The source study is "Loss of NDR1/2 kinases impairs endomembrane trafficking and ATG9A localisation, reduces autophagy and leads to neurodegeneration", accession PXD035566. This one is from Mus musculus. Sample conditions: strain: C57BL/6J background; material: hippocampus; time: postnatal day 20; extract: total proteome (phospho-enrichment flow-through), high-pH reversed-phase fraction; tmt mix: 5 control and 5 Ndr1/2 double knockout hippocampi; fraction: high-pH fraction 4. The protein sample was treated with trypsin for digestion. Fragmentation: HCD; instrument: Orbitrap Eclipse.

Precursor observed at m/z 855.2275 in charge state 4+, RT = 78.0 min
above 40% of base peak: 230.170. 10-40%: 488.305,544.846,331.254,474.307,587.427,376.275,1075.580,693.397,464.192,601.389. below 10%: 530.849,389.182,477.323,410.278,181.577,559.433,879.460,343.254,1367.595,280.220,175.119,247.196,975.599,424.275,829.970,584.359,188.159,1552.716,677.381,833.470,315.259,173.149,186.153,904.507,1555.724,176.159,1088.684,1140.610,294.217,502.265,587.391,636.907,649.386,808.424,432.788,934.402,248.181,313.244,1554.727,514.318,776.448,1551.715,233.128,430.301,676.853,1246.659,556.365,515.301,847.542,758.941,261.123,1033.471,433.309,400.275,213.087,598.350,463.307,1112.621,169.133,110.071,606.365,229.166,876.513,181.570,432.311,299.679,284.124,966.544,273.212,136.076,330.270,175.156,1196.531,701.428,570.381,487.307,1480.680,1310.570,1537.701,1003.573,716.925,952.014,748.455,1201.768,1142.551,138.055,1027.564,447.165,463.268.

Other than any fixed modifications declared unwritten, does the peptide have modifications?
Yes - a TMT 6/10/11-plex tag on the N-terminus, a TMT 6/10/11-plex tag on K1, deamidation on Q8, a TMT 6/10/11-plex tag on K14 and a TMT 6/10/11-plex tag on K22.

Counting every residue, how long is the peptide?
Peptide length = 22 residues.

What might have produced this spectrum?
(tmt)-K(tmt)PYQLIAQ(deam)DNEPEK(tmt)PVADSETK(tmt)
How sure: 95%

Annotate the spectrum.
y1	376.275
y2	477.323
y3	606.365
y4	693.397
y5	808.424
y6	879.460
y8	1075.580
y9++	716.925
y11++	829.970
b1	587.427
b1++	294.217
b3	847.542
b3++	424.275
b4	975.599
b4++	488.305
b5	1088.684
b5++	544.846
b6	1201.768
b6++	601.389
b7++	636.907
b8++	701.428
b9++	758.941
a1	559.433
PYQ internal	389.182
PYQL internal	502.265
PEK(tmt) internal	584.359
immonium Y	136.076
intact tag	230.170